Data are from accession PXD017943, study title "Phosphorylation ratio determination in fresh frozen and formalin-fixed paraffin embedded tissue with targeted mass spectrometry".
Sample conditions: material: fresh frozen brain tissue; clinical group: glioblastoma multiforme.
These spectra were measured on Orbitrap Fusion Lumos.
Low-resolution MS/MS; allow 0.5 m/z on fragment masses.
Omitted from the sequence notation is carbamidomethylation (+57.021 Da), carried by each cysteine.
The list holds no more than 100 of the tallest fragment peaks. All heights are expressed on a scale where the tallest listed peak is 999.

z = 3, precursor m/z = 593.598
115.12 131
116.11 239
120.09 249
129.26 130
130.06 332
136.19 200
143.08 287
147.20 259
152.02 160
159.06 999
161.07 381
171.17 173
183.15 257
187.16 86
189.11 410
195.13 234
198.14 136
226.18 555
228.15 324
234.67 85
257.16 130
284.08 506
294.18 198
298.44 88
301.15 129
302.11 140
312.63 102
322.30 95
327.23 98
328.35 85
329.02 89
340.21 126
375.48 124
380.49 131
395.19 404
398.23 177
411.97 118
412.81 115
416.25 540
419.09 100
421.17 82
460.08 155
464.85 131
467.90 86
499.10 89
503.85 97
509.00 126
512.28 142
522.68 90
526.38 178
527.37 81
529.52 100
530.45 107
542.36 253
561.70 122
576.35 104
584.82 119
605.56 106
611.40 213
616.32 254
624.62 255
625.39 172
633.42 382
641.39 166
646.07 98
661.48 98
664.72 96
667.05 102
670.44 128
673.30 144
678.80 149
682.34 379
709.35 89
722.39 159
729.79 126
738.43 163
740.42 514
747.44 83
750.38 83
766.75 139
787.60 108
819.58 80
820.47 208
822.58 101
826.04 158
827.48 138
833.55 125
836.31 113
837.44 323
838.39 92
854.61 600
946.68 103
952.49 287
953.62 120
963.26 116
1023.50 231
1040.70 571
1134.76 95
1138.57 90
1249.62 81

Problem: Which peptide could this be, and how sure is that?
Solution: STLNPQWNES(+79.97)FTFK, firm

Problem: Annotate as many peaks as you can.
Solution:
120.09,imm(F)
147.20,y1
159.06,imm(W)
161.07,a2
189.11,b2
294.18,y2
302.11,b3
395.19,y3
398.23,b4-H2O
416.25,b4
542.36,y4
584.82,y9-H3PO4++
611.40,y5-H3PO4
641.39,b6
682.34,y10++
709.35,y5
740.42,y6-H3PO4
827.48,b7
837.44,y13-H2O++
838.39,y6
952.49,y7
953.62,y7 iso1
1138.57,y8

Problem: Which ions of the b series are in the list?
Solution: b2, b3, b4, b6 and b7.